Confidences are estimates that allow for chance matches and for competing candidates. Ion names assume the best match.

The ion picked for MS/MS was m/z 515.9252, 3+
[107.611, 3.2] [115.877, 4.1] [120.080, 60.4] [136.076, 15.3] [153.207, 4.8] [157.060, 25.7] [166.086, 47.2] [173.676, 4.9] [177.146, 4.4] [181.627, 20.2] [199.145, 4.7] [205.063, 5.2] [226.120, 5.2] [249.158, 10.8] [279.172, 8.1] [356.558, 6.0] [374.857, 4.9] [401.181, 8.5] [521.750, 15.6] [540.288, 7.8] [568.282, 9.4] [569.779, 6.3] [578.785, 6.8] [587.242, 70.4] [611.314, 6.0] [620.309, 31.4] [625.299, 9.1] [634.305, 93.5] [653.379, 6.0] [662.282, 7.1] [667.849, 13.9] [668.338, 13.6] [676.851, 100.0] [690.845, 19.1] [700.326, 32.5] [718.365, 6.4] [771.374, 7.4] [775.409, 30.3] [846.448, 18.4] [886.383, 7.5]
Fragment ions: 120.080 imm(F) | 166.086 y1 | 226.120 int. PQ | 279.172 y2 | 401.181 b3 | 521.750 b9^2 | 587.242 b5 | 625.299 b11-H2O^2 | 634.305 b11^2 | 690.845 b12^2 | 700.326 b6 | 775.409 y6 | 846.448 y7 | 886.383 b8
Proposed peptide: ERDADLADRPQLF (99%)
Modified residues: none
Calculated mass: 1544.7583 Da
Intensity explained: 56%
Cleavages seen: 8 of 12
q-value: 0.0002
Peptide ends: one end was not made by the enzyme
Order not fixed by the main ion series: E1-D3, A4-D5, P10-Q11

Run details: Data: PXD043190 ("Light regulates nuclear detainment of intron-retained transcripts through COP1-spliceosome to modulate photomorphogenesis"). Derived from Arabidopsis thaliana. Conditions of this sample: genotype: DCS2 overexpression (YFP tag); treatment: immunoprecipitation bait DCS2 (YFP tag). The sample was digested using trypsin. Fragmentation by HCD; spectra measured on Orbitrap Fusion.